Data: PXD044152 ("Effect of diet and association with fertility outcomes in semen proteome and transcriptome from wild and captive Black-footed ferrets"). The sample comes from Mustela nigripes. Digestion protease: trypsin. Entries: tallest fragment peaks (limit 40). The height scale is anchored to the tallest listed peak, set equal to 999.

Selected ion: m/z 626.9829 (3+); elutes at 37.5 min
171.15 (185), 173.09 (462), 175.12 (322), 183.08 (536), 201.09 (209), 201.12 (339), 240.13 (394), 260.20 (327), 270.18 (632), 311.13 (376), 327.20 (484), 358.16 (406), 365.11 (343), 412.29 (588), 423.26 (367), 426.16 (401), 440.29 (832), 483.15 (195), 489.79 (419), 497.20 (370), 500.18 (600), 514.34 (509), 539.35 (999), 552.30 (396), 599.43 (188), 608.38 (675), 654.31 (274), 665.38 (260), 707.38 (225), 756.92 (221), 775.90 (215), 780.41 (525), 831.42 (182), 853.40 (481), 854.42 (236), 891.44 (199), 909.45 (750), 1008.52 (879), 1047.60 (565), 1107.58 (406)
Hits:
- EAQDAEKVVEDIEYLK, 99%
Error: +0.5 ppm | Bond coverage: 10 of 15 | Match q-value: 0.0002 | Neutral mass: 1877.927 Da
Fragment matches:
* 173.09 = a2
* 183.08 = b2-H2O
* 201.09 = b2
* 260.20 = y2
* 311.13 = b3-H2O
* 423.26 = y3
* 426.16 = b4-H2O
* 497.20 = b5-H2O
* 552.30 = y4
* 665.38 = y5
* 775.90 = y13 2+
* 780.41 = y6
* 831.42 = y14-NH3 2+
* 853.40 = b8-H2O
* 891.44 = y7-H2O
* 909.45 = y7
* 1008.52 = y8
* 1107.58 = y9